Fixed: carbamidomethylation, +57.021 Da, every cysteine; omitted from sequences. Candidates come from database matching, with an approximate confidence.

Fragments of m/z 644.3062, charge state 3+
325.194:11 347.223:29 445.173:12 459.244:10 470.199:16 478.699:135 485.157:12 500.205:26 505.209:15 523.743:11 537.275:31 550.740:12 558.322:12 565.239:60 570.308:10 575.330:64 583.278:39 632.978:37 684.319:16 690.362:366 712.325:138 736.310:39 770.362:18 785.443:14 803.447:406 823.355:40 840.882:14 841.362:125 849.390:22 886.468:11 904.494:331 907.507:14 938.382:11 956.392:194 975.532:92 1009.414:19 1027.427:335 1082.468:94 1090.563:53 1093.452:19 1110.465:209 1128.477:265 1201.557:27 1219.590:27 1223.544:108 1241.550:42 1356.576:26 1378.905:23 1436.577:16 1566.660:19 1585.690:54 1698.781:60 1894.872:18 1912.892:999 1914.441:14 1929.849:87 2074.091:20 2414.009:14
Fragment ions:
* 325.194 = b3
* 347.223 = y3
* 478.699 = b8²⁺
* 505.209 = b9-H2O²⁺
* 537.275 = y10-NH3²⁺
* 575.330 = y5
* 583.278 = b5
* 690.362 = y6
* 712.325 = b6
* 736.310 = b13²⁺
* 785.443 = y7-H2O
* 803.447 = y7
* 823.355 = b7-H2O
* 840.882 = b15-NH3²⁺
* 841.362 = b7
* 849.390 = b15²⁺
* 886.468 = y8-H2O
* 904.494 = y8
* 938.382 = b8-H2O
* 956.392 = b8
* 975.532 = y9
* 1009.414 = b9-H2O
* 1027.427 = b9
* 1090.563 = y10
* 1110.465 = b10-H2O
* 1128.477 = b10
* 1219.590 = y11
* 1223.544 = b11-H2O
* 1241.550 = b11
* 1356.576 = b12
* 1566.660 = b14-H2O
Likeliest peptide: RPAEEEEDATLDDLISK
Assignment confidence: very high, 99%
Precursor mass error: -10.3 ppm; Matched intensity: 65%; Cleavages seen: 12 of 16; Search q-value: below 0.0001; Measured neutral mass: 1929.897 Da; Stretches of unproven order: R1-A3, S16-K17

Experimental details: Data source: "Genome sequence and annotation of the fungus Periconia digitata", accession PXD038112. Sample origin: Periconia digitata. Recorded for this sample: strain: Y3 (CNCM I-4278); material: mycelium. Digestion protease: trypsin. Data were collected on timsTOF Pro.